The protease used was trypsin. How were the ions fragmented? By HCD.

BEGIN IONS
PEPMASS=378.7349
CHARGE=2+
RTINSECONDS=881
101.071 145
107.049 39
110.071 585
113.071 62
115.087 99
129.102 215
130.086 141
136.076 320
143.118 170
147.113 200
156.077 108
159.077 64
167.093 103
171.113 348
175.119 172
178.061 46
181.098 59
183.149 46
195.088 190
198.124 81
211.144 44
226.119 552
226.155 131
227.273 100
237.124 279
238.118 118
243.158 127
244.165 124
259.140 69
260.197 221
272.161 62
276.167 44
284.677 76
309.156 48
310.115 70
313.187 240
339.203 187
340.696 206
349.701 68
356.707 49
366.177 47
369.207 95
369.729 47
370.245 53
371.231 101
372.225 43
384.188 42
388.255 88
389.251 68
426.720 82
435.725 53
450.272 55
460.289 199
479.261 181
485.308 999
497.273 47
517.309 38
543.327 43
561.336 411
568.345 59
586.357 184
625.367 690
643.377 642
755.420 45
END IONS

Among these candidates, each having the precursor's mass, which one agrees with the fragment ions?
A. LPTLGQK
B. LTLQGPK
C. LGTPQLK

Answer: C
Totals of matched b and y ions: 3 for A, 3 for B and 10 for C.

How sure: 0.99
Interpreted peaks:
ion	m/z
imm Q	101.07
y1-H2O	129.10
y1-NH3	130.09
a2	143.12
y1	147.11
int GT	159.08
b2	171.11
int PQ-CO	198.12
int PQ	226.12
y4 2+	243.16
a3	244.17
y2	260.20
b3	272.16
y5-H2O 2+	284.68
y6-H2O 2+	313.19
int PQL	339.20
p-H2O 2+	369.73
y3-H2O	370.25
y3-NH3	371.23
int GTPQ	384.19
y3	388.26
b5-H2O	479.26
y4	485.31
b5	497.27
y5-H2O	568.35
y5	586.36
y6-H2O	625.37
y6	643.38